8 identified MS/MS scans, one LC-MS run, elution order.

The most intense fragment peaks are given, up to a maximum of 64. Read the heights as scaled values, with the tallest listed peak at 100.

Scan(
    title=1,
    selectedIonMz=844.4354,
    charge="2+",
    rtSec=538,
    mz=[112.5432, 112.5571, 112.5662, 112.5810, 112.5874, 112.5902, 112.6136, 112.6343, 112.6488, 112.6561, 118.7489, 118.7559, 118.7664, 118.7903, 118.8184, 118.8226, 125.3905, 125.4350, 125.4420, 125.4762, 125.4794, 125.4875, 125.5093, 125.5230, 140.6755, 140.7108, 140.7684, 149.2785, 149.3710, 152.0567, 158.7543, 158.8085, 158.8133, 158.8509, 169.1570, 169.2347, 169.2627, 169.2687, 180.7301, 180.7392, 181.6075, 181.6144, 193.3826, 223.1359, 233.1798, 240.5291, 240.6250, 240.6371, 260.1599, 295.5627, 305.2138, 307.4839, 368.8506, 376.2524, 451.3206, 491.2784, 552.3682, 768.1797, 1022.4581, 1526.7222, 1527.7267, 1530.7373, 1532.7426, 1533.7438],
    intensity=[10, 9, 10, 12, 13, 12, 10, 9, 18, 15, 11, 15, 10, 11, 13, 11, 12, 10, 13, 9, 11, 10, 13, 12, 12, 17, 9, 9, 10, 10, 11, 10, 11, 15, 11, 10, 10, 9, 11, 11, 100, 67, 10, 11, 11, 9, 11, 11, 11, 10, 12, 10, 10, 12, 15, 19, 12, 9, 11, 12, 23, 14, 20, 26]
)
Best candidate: (tmtpro)-ADSGEEENTK(tmtpro)
Reliability: 0.90
What each peak is:
b2: 491.2784
y1: 451.3206
b1: 376.2524
whole tag: 305.2138
y2: 552.3682
b7: 1022.4581

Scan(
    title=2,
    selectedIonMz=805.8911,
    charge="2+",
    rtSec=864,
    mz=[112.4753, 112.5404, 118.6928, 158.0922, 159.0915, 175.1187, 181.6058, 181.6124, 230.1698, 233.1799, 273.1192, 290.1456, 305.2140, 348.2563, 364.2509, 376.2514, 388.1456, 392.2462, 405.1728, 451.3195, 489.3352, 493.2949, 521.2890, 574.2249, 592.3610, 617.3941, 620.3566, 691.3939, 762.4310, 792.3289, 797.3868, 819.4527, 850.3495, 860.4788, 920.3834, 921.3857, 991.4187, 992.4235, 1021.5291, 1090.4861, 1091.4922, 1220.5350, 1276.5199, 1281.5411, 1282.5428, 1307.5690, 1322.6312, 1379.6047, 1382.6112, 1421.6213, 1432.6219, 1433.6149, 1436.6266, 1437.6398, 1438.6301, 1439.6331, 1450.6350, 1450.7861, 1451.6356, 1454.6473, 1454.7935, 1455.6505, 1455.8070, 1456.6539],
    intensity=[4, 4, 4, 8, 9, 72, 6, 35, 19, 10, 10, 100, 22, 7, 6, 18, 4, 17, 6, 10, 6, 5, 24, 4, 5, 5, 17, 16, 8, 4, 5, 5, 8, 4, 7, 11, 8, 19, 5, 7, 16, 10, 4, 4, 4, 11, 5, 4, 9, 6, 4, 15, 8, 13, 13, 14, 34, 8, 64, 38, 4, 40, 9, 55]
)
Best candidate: (tmtpro)-SEVAAGGGSWDDR
Reliability: 0.99
What each peak is:
y2: 290.1456
y1: 175.1187
b2: 521.2890
whole tag: 305.2140
b1: 392.2462
b3: 620.3566
b4: 691.3939
y2-NH3: 273.1192
imm. W: 159.0915
b5: 762.4310
y10: 991.4187
y1-NH3: 158.0922
y9: 920.3834
y11: 1090.4861
y3: 405.1728
a1: 364.2509
a2: 493.2949
a3: 592.3610
b6: 819.4527
y4-NH3: 574.2249
y7: 792.3289
y3-NH3: 388.1456

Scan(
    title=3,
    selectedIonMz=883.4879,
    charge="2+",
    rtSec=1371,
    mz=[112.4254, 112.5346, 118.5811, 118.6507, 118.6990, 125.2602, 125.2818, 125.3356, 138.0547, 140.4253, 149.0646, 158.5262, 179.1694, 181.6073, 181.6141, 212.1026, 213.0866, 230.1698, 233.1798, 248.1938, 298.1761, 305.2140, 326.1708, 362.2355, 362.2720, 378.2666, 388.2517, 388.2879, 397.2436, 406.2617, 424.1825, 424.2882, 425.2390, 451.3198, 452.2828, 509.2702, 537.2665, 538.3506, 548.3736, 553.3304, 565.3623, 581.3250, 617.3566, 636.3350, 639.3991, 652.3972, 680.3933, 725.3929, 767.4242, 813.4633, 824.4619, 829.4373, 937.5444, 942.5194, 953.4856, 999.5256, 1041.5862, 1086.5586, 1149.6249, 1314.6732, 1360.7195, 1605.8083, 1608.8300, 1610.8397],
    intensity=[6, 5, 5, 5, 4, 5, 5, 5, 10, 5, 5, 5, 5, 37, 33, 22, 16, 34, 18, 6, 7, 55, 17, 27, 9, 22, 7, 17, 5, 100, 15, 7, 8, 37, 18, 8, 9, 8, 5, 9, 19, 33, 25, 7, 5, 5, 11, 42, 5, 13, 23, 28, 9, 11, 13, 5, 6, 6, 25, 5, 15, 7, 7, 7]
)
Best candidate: (tmtpro)-TPNPDIVC(cam)NK(tmtpro)
Reliability: 0.90
What each peak is:
b1: 406.2617
whole tag: 305.2140
y3: 725.3929
y1: 451.3198
b5: 829.4373
b3: 617.3566
y7: 1149.6249
y4: 824.4619
a1: 378.2666
y2: 565.3623
internal PDI: 326.1708
y9: 1360.7195
internal PNPD: 424.1825
b6: 942.5194
internal PNPDI: 537.2665
y5: 937.5444
internal PDIV: 425.2390
internal PNPDIV: 636.3350
b7: 1041.5862

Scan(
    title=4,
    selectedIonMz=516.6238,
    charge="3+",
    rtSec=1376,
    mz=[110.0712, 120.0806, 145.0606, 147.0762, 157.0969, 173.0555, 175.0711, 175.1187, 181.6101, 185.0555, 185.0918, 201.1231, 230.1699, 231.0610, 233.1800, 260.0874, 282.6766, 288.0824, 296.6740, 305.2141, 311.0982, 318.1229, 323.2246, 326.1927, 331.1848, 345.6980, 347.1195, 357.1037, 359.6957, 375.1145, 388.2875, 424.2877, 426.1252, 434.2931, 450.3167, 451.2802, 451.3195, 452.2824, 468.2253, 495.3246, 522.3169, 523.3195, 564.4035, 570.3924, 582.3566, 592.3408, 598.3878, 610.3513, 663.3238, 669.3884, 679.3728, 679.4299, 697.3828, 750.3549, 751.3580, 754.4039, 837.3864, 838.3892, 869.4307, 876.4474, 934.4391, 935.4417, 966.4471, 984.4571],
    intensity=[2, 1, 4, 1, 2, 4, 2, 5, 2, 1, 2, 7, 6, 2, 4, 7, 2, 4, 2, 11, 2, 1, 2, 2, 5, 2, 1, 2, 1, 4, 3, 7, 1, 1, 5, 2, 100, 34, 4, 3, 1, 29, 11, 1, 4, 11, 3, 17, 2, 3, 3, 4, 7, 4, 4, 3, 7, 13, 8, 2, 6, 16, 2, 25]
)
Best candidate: (tmtpro)-FASSGDDIK(tmtpro)
Reliability: 0.99
What each peak is:
y1: 451.3195
b1: 452.2824
b2: 523.3195
b7: 984.4571
b3: 610.3513
whole tag: 305.2141
y2: 564.4035
b3-H2O: 592.3408
b6: 869.4307
a1: 424.2877
internal SGD: 260.0874
b4: 697.3828
internal GDD: 288.0824
internal SG: 145.0606
internal SGDD: 375.1145
y3: 679.4299
a3: 582.3566
internal GD: 173.0555
b4-H2O: 679.3728
b5: 754.4039
a2: 495.3246
a4: 669.3884
internal DD: 231.0610
internal SS: 175.0711
b7-H2O: 966.4471
y1-NH3: 434.2931
imm. F: 120.0806
internal SSGD: 347.1195
internal SS-CO: 147.0762

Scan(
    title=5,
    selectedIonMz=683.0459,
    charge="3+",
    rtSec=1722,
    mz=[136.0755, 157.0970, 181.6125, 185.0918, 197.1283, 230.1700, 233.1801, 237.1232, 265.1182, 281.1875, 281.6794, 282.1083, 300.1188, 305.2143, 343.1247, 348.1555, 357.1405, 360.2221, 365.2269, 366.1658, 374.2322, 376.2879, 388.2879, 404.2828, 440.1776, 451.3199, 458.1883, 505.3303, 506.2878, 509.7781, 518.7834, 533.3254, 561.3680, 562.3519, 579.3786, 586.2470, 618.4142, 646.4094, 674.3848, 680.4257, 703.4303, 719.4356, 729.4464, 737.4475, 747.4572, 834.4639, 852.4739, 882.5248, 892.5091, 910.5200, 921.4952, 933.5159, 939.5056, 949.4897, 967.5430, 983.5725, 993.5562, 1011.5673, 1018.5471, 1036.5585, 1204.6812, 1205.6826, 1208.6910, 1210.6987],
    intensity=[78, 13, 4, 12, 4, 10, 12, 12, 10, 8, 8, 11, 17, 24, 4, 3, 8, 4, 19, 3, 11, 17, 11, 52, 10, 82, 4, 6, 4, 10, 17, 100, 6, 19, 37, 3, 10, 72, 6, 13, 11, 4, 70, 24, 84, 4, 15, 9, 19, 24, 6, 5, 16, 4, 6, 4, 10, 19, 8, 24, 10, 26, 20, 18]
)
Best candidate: (tmtpro)-VEITYTPSDGTQK(tmtpro)
Reliability: 0.99
What each peak is:
b2: 533.3254
b4: 747.4572
y1: 451.3199
imm. Y: 136.0755
b3: 646.4094
b4-H2O: 729.4464
b1: 404.2828
y2: 579.3786
y4: 737.4475
b5: 910.5200
y7: 1036.5585
whole tag: 305.2143
y2-NH3: 562.3519
b5-H2O: 892.5091
b6: 1011.5673
internal PSD: 300.1188
y7++: 518.7834
a1: 376.2879
y6: 939.5056
y5: 852.4739
y3: 680.4257
internal PS-CO: 157.0970
internal TY-CO: 237.1232
internal PS: 185.0918
internal PSD-H2O: 282.1083
internal TY: 265.1182
a3: 618.4142
b6-H2O: 993.5562
y7-H2O++: 509.7781
a5: 882.5248
y2-NH3++: 281.6794
internal PSDG: 357.1405
y7-H2O: 1018.5471
a2: 505.3303
y2-H2O: 561.3680
y6-H2O: 921.4952
y4-H2O: 719.4356
y4-H2O++: 360.2221
y5-H2O: 834.4639
internal PSDGT: 458.1883
a6: 983.5725
internal TYT: 366.1658
internal PSDGTQ: 586.2470
internal TYT-H2O: 348.1555

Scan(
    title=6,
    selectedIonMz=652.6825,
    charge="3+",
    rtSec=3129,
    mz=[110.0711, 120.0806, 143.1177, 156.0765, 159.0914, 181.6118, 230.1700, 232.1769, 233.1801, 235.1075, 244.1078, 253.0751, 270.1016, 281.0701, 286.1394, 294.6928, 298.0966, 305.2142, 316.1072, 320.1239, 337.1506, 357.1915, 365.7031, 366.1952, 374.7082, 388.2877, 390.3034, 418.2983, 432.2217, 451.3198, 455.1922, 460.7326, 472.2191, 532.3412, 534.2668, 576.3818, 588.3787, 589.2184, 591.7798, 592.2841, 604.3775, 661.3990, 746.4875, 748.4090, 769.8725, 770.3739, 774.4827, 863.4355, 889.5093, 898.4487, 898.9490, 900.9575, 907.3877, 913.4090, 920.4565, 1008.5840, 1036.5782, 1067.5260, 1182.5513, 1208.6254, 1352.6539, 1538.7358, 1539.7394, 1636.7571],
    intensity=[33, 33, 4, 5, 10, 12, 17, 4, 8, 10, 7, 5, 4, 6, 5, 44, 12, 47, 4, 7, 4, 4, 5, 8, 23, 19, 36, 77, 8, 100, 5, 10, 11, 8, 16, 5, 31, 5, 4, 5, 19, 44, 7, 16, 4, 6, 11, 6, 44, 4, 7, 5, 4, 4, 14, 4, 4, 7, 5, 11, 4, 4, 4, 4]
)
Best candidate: (tmtpro)-IWGLDFGDC(cam)HK(tmtpro)
Reliability: 0.99
What each peak is:
y1: 451.3198
b1: 418.2983
whole tag: 305.2142
y2++: 294.6928
b5: 889.5093
b3: 661.3990
a1: 390.3034
imm. F: 120.0806
imm. H: 110.0711
y2: 588.3787
y3++: 374.7082
b2: 604.3775
y3: 748.4090
y6++: 534.2668
y5: 920.4565
internal C(cam)H: 298.0966
internal WGLD: 472.2191
b4: 774.4827
b8: 1208.6254
y5++: 460.7326
imm. W: 159.0914
y3-NH3++: 366.1952
y4++: 432.2217
internal WG: 244.1078
internal DFG: 320.1239
y6: 1067.5260
a4: 746.4875
y4: 863.4355
y10++ iso1: 770.3739
y7++ iso1: 592.2841
internal GLD: 286.1394
y7: 1182.5513
a2: 576.3818
y9: 1352.6539
y10++: 769.8725
y7++: 591.7798
internal C(cam)H-CO: 270.1016
b6: 1036.5782
a6: 1008.5840
y10 iso1: 1539.7394
y10: 1538.7358
internal WGL: 357.1915

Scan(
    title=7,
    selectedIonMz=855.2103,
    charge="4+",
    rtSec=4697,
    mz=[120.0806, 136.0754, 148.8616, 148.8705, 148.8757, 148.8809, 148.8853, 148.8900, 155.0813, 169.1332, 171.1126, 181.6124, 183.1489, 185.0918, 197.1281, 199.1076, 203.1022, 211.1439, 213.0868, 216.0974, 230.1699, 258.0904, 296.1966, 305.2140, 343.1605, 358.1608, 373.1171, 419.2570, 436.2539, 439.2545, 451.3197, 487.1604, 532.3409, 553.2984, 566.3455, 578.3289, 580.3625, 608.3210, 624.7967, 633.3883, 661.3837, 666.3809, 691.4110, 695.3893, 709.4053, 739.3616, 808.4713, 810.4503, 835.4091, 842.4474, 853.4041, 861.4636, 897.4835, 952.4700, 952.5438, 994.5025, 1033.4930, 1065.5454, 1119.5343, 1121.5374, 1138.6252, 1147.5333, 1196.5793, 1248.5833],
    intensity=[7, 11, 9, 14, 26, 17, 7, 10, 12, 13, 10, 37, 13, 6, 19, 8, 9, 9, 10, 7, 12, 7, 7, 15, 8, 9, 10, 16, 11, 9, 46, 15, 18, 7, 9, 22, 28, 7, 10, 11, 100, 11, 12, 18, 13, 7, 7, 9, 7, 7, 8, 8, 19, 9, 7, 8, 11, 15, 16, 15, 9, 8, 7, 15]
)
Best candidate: (tmtpro)-NLEPC(cam)DNTPIIDNIAPVVAGISTEEK(tmtpro)
Reliability: 0.90
What each peak is:
b3: 661.3837
y1: 451.3197
y2: 580.3625
y5: 897.4835
b2: 532.3409
b1: 419.2570
a7: 1119.5343
b8: 1248.5833
whole tag: 305.2140
internal PC(cam)DN: 487.1604
y3: 709.4053
b6: 1033.4930
internal PIIDNI: 666.3809
a3: 633.3883
internal PC(cam)D: 373.1171
y4: 810.4503
internal PIID: 439.2545
y8: 1138.6252
internal IDN: 343.1605
b7: 1147.5333
internal PIIDN: 553.2984
internal PVV: 296.1966

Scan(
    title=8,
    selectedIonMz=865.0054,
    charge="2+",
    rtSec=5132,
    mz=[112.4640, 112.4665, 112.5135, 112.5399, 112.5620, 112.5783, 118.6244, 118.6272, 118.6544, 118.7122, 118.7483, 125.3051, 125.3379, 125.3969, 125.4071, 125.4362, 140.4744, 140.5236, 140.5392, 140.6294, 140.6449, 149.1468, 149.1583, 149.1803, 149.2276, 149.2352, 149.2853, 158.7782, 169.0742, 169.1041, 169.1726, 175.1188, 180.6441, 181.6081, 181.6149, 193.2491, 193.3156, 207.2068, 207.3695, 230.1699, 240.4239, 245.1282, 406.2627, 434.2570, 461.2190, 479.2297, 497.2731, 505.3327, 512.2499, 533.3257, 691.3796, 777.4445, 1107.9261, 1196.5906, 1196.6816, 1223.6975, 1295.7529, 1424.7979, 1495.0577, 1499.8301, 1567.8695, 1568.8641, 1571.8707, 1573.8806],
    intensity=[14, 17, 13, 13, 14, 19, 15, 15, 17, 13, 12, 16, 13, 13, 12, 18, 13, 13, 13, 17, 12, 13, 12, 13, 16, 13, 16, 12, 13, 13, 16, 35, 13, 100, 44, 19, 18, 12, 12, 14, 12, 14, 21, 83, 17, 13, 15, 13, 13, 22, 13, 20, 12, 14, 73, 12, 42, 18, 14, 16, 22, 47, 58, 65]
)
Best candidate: (tmtpro)-EVPFFSVLLFAR
Reliability: 0.90
What each peak is:
b1: 434.2570
y10: 1196.6816
y11: 1295.7529
y1: 175.1188
b2: 533.3257
a1: 406.2627
b4: 777.4445
internal PFFSVL: 691.3796
internal PFFS: 479.2297
a2: 505.3327
b8: 1223.6975

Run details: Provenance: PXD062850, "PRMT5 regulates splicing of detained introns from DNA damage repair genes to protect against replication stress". Source species: Homo sapiens. Urea lysis, reduction and alkylation, chloroform-methanol precipitation, LysC/trypsin digestion, TMT labelling, basic pH reversed-phase fractionation (96 concatenated to 24, 12 analysed), LC-MS/MS on Orbitrap Eclipse. Conditions of this sample: material: Merkel cell carcinoma cells. Proteolysis: trypsin. Spectra were recorded on Orbitrap Eclipse using HCD fragmentation.